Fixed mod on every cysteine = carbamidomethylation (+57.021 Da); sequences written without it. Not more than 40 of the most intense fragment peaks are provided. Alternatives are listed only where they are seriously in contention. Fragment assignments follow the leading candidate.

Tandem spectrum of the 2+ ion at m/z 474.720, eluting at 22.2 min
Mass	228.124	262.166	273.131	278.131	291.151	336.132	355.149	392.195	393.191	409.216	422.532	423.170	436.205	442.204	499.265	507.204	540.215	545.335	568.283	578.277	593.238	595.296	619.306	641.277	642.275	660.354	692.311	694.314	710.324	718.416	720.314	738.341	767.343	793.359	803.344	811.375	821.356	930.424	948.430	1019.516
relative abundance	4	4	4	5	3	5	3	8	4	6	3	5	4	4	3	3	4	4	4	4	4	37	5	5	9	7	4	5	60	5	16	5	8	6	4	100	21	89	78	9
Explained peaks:
409.216,y3+
595.296,y4+
710.324,y5+
811.375,y6+
540.215,b4+
392.195,y3-NH3+
578.277,y4-NH3+
692.311,y5-H2O+
793.359,y6-H2O+
336.132,b3-H2O+
948.430,precursor+
Sequences that fit: {"HTDWFSR": "almost certain"}
PTMs: none
Explained intensity: 55%
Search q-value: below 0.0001
Protein match: Peptidase family M57 (Fjoh_4241, A5FC16)
Observed mass: 947.425 Da
Stretches of unproven order: F5-R7

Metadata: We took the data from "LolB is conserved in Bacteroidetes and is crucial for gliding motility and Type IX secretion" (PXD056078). Source organism: Flavobacterium johnsoniae. The peptides come from proteins digested with trypsin. Acquisition instrument: timsTOF Pro.